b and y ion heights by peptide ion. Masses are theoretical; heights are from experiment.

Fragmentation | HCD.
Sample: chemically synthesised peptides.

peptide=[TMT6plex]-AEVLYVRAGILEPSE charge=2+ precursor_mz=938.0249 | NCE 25
m=235.092 i=40 <y2>
m=301.207 i=60 <b1>
m=332.145 i=360 <y3>
m=430.250 i=130 <b2>
m=461.188 i=50 <y4>
m=529.318 i=130 <b3>
m=530.821 i=20 <b7++>
m=642.402 i=100 <b4>
m=651.393 i=50 <b10++>
m=707.935 i=80 <b11++>
m=772.456 i=1000 <b12++>
m=805.466 i=60 <b5>
m=815.415 i=40 <y8>
m=820.982 i=30 <b13++>
m=864.498 i=100 <b14++>
m=904.534 i=50 <b6>
m=971.516 i=40 <y9>
m=1070.584 i=50 <y10>
m=1233.647 i=50 <y11>
m=1346.731 i=30 <y12>
m=1414.862 i=30 <b11>
m=1445.800 i=40 <y13>
m=1543.905 i=50 <b12>

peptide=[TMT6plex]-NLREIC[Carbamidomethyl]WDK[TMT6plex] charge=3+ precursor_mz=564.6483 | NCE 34
m=307.203 i=210 <b3++>
m=339.195 i=30 <y3++>
m=344.213 i=130 <b1>
m=371.724 i=290 <b4++>
m=376.276 i=1000 <y1>
m=419.210 i=100 <y4++>
m=428.266 i=90 <b5++>
m=457.297 i=120 <b2>
m=491.303 i=740 <y2>
m=508.281 i=230 <b6++>
m=601.321 i=110 <b7++>
m=618.324 i=50 <y7++>
m=658.835 i=960 <b8++>
m=674.866 i=130 <y8++>
m=677.382 i=590 <y3>
m=837.413 i=300 <y4>
m=855.525 i=30 <b5>
m=950.497 i=70 <y5>
m=1079.539 i=40 <y6>

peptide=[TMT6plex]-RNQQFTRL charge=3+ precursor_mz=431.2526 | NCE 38
m=132.102 i=119 <y1>
m=193.639 i=322 <b1++>
m=250.661 i=271 <b2++>
m=268.663 i=34 <y4++>
m=288.203 i=237 <y2>
m=314.690 i=305 <b3++>
m=378.719 i=796 <b4++>
m=386.271 i=186 <b1>
m=389.251 i=1000 <y3>
m=452.254 i=424 <b5++>
m=500.314 i=593 <b2>
m=502.777 i=525 <b6++>
m=536.319 i=966 <y4>
m=628.373 i=102 <b3>
m=664.378 i=288 <y5>
m=756.431 i=51 <b4>
m=792.436 i=119 <y6>
m=903.500 i=34 <b5>
m=906.479 i=119 <y7>

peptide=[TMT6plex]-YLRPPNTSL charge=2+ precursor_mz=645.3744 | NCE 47
m=132.102 i=127 <y1>
m=219.134 i=159 <y2>
m=320.182 i=16 <y3>
m=380.239 i=32 <b4++>
m=393.234 i=1000 <b1>
m=428.766 i=16 <b5++>
m=485.787 i=32 <b6++>
m=506.318 i=556 <b2>
m=531.277 i=206 <y5>
m=536.311 i=32 <b7++>
m=579.827 i=32 <b8++>
m=628.330 i=762 <y6>
m=662.419 i=32 <b3>
m=784.431 i=79 <y7>
m=897.515 i=63 <y8>

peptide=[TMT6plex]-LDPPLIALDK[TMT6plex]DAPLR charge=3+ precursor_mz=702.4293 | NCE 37
m=175.119 i=240 <y1>
m=343.254 i=110 <b1>
m=385.256 i=60 <y3>
m=456.293 i=500 <y4>
m=458.281 i=1000 <b2>
m=464.793 i=240 <y6++>
m=522.306 i=20 <y7++>
m=555.334 i=60 <b3>
m=571.320 i=20 <y5>
m=578.848 i=20 <y8++>
m=614.367 i=30 <y9++>
m=670.909 i=30 <y10++>
m=727.451 i=10 <y11++>
m=765.471 i=80 <b5>
m=775.977 i=70 <y12++>
m=824.503 i=590 <y13++>
m=825.498 i=340 <b11++>
m=861.016 i=40 <b12++>
m=878.555 i=30 <b6>
m=882.017 i=20 <y14++>
m=928.578 i=20 <y6>
m=949.592 i=20 <b7>
m=966.085 i=30 <b14++>
m=1043.605 i=20 <y7>
m=1156.689 i=10 <y8>
m=1177.703 i=20 <b9>
m=1227.726 i=20 <y9>